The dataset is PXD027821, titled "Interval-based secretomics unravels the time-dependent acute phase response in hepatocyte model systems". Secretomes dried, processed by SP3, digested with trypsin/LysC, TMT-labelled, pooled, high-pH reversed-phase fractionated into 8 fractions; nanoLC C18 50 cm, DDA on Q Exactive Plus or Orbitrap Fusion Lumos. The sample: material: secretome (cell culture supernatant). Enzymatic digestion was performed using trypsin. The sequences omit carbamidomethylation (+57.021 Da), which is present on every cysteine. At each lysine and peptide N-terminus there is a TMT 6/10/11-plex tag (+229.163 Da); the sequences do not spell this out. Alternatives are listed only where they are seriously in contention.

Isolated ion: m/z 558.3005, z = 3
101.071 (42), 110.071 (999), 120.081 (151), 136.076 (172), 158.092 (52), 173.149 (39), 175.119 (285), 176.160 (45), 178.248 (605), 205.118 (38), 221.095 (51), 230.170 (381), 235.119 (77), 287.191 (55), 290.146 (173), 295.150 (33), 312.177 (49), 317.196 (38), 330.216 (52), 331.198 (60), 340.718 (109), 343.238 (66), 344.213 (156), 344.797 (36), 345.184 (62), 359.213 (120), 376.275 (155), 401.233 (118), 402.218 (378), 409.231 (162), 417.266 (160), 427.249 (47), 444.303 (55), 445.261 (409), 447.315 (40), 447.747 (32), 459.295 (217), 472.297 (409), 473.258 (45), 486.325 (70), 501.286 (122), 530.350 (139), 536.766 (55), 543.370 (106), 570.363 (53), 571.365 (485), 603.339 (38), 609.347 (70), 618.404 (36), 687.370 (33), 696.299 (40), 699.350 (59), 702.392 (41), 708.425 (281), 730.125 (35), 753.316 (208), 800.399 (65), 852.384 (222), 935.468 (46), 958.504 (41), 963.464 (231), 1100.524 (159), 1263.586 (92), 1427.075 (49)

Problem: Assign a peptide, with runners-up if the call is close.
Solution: LEVHLVGGFSDDR, probability 99%

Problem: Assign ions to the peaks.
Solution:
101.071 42 n/a
110.071 999 immonium H
120.081 151 immonium F
136.076 172 n/a
158.092 52 y1-NH3
173.149 39 n/a
175.119 285 y1
176.160 45 n/a
178.248 605 n/a
205.118 38 n/a
221.095 51 n/a
230.170 381 whole tag
235.119 77 n/a
287.191 55 n/a
290.146 173 y2
295.150 33 n/a
312.177 49 n/a
317.196 38 n/a
330.216 52 n/a
331.198 60 n/a
340.718 109 n/a
343.238 66 n/a
344.213 156 n/a
344.797 36 n/a
345.184 62 n/a
359.213 120 n/a
376.275 155 n/a
401.233 118 n/a
402.218 378 n/a
409.231 162 n/a
417.266 160 n/a
427.249 47 n/a
444.303 55 a2
445.261 409 n/a
447.315 40 n/a
447.747 32 n/a
459.295 217 n/a
472.297 409 b2
473.258 45 n/a
486.325 70 n/a
501.286 122 n/a
530.350 139 n/a
536.766 55 n/a
543.370 106 a3
570.363 53 n/a
571.365 485 b3
603.339 38 n/a
609.347 70 n/a
618.404 36 n/a
687.370 33 n/a
696.299 40 y6
699.350 59 n/a
702.392 41 n/a
708.425 281 b4
730.125 35 n/a
753.316 208 y7
800.399 65 n/a
852.384 222 y8
935.468 46 n/a
958.504 41 n/a
963.464 231 n/a
1100.524 159 n/a
1263.586 92 n/a
1427.075 49 n/a

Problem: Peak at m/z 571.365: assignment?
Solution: m/z: 571.365 | Ion: b3 | Description: the first 3 residues (LEV), charge 1+

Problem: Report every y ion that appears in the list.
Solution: y1, y2, y6, y7 and y8.

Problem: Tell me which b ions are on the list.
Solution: b2, b3 and b4.

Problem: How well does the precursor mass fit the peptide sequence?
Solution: The mass error is +0.8 ppm, as the calculated m/z is 558.3001.